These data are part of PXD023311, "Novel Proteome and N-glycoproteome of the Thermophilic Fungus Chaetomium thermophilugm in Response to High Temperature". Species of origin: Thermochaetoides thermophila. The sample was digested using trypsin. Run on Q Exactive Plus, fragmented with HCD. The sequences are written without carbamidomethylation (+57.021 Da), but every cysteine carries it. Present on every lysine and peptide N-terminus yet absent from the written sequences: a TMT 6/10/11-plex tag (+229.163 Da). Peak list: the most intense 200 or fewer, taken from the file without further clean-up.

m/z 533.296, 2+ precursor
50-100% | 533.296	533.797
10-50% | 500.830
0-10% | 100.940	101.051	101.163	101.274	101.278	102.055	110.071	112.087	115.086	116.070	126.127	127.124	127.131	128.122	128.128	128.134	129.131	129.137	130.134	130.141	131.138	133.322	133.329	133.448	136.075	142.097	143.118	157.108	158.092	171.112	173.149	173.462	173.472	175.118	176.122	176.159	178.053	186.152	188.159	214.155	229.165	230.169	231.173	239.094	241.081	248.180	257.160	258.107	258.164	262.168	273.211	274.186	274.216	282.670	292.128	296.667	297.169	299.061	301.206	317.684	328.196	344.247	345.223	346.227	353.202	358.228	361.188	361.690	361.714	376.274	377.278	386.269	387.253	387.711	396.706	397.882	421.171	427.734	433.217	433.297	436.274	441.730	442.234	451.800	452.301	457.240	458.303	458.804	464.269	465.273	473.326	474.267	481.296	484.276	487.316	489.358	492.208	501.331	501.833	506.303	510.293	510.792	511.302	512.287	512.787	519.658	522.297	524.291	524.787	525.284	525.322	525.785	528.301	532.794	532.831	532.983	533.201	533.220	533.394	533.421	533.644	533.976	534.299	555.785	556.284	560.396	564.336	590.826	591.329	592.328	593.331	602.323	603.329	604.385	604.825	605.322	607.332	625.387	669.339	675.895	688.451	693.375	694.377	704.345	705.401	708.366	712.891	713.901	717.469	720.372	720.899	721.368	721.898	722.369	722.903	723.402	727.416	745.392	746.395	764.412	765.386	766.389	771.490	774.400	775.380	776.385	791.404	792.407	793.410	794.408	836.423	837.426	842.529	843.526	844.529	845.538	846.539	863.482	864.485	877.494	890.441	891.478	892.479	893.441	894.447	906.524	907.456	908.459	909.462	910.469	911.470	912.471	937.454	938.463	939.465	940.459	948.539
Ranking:
1. AYQEAVR - 99%
Mods: only the fixed ones | Molecular formula: C44[13C]4H77N12[15N]O14 | Calculated mass: 1064.5817 Da | Intensity explained: 53% | From protein: phosphoserine transaminase (CTHT_0028130, G0S7H2) | Neutral mass: 1064.577 Da | Order not shown by the fragments: none
Peak assignments:
175.118 → y1
274.186 → y2
345.223 → y3
474.267 → y4
602.323 → y5
765.386 → y6
301.206 → b1
464.269 → b2
592.328 → b3
721.368 → b4
792.407 → b5
891.478 → b6
157.108 → y1-H2O
158.092 → y1-NH3
257.160 → y2-NH3
328.196 → y3-NH3
457.240 → y4-NH3
704.345 → b4-NH3
774.400 → b5-H2O
775.380 → b5-NH3
273.211 → a1
436.274 → a2
564.336 → a3
693.375 → a4
764.412 → a5
863.482 → a6
524.291 → precursor-H2O^2+
524.787 → precursor-NH3^2+
533.296 → precursor^2+
421.171 → int. YQE
492.208 → int. YQEA
102.055 → Imm-E
112.087 → Imm-R-NH3
136.075 → Imm-Y
230.169 → cleaved tag
126.127 → reporter
127.124 → reporter
127.131 → reporter
128.122 → reporter
128.128 → reporter
128.134 → reporter
129.131 → reporter
129.137 → reporter
130.134 → reporter
130.141 → reporter
131.138 → reporter
176.122 → y1 iso1
231.173 → cleaved tag iso1
258.164 → y2-NH3 iso1
274.216 → a1 iso1
346.227 → y3 iso1
465.273 → b2 iso1
525.284 → precursor-NH3^2+ iso1
525.785 → precursor-NH3^2+ iso2
593.331 → b3 iso1
603.329 → y5 iso1
694.377 → a4 iso1
722.369 → b4 iso1
766.389 → y6 iso1
776.385 → b5-NH3 iso1
793.410 → b5 iso1
794.408 → b5 iso2
864.485 → a6 iso1
892.479 → b6 iso1